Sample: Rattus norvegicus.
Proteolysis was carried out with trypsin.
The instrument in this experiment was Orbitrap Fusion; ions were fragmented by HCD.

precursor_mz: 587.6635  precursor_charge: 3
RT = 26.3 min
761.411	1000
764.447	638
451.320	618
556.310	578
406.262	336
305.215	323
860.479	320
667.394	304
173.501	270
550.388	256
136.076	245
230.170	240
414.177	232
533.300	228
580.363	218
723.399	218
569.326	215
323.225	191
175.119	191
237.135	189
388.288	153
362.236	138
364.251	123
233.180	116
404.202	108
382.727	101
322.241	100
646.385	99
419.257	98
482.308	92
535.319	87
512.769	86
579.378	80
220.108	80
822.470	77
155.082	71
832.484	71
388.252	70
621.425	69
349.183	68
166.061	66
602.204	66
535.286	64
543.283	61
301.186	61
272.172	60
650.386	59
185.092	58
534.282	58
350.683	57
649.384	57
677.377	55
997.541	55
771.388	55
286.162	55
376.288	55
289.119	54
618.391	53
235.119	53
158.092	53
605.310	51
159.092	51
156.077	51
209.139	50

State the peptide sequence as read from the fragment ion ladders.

The 3+ precursor at m/z 587.6635 corresponds to a neutral mass of 1759.969 Da.

Here is the y series, read from the C-terminus and starting from water plus a proton (19.018):
y1 451.320: +432.302 = K(+304.21)
y2 580.363: +129.043 = E
y3 667.394: +87.031 = S
y4 764.447: +97.053 = P
Spacing between the final y ion and MH+: 996.53 = a gap of unknown composition

b series, N-terminal end first, starting from the mass of a proton (1.007):
b1 362.236: +361.229 = G with the terminal +304.21
b2 419.257: +57.021 = G
b3 533.300: +114.043 = N
b4 646.385: +113.085 = L/I
b5 761.411: +115.026 = D
b6 860.479: +99.068 = V
b7 997.541: +137.062 = H

The matching peptide is [+304.2071]-GGNIDVHPSEK[+304.2071]; 1759.971 Da is its calculated mass. The masses do not tell L from I, so that choice is not read from the ladders.

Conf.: almost certain
Identified fragments:
ion	m/z
cleaved tag	305.215
b1	362.236
y4²⁺	382.727
b2	419.257
y1	451.320
b3	533.300
y2	580.363
a4	618.391
b4	646.385
y3-H2O	649.384
y3	667.394
b5	761.411
y4	764.447
a6	832.484
b6	860.479
b7	997.541